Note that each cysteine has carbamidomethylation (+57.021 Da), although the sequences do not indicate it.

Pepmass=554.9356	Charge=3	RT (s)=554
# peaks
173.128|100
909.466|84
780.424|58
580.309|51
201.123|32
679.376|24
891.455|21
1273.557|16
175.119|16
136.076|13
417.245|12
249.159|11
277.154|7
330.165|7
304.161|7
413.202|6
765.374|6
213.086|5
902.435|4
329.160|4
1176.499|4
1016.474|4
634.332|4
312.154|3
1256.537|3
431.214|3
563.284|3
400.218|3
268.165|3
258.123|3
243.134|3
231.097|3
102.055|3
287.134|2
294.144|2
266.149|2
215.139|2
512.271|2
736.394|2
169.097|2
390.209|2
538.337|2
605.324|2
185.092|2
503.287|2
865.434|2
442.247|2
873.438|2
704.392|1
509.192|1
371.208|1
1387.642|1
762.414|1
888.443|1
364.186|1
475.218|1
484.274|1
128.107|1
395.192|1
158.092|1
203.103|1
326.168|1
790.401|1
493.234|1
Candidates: {"YLIPCNHMMLSQR": "99%"}
Modifications: only the fixed ones
Chemical formula: C71H115N21O19S3
Calculated monoisotopic mass: 1661.7840 Da
Bonds covered: 9 of 12
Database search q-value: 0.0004
Precursor neutral mass: 1661.785 Da
Marked peaks:
136.076	imm(Y)
158.092	y(1)-NH3
175.119	y(1)
249.159	a(2)
277.154	b(2)
390.209	y(3)
634.332	y(5)
765.374	y(6)
902.435	y(7)
1016.474	y(8)
1176.499	y(9)
1256.537	y(10)-NH3
1273.557	y(10)

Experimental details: Sample conditions: material: cells. Digestion was done with trypsin. For these measurements the instrument was Orbitrap Fusion Lumos.